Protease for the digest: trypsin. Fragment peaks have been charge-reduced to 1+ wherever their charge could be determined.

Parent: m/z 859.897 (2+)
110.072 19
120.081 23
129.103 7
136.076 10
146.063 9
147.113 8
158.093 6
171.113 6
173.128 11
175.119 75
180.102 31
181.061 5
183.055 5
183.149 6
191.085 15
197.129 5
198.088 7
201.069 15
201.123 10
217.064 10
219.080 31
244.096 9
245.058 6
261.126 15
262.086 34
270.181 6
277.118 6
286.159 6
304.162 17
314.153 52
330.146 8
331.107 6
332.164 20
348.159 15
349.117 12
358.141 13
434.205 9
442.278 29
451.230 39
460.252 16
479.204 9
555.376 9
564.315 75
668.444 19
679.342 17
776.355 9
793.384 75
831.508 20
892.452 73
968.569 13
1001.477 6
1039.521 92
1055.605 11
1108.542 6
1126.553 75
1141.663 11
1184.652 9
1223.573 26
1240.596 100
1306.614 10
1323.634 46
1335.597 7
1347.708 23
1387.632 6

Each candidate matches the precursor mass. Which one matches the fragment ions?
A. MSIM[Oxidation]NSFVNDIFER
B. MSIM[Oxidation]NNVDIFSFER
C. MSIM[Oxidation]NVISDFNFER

The answer is A.

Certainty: high
Fragment assignments:
* 175.12 = y1
* 304.16 = y2
* 451.23 = y3
* 564.32 = y4
* 679.34 = y5
* 793.38 = y6
* 892.45 = y7
* 1039.52 = y8
* 1126.55 = y9
* 1240.60 = y10
* 1387.63 = y11
* 219.08 = b2
* 332.16 = b3
* 479.20 = b4
* 158.09 = y1-NH3
* 434.21 = y3-NH3
* 776.36 = y6-NH3
* 1108.54 = y9-H2O
* 1223.57 = y10-NH3
* 1323.63 = y11-CH4SO
* 201.07 = b2-H2O
* 314.15 = b3-H2O
* 191.09 = a2
* 173.13 = int(SI-CO)
* 201.12 = int(SI)
* 261.13 = int(IM[Oxidation])
* 262.09 = int(M[Oxidation]N)
* 277.12 = int(FE)
* 330.15 = int(SIM[Oxidation]-H2O)
* 331.11 = int(M[Oxidation]NS-H2O)
* 348.16 = int(SIM[Oxidation])
* 349.12 = int(M[Oxidation]NS)
* 120.08 = Imm-F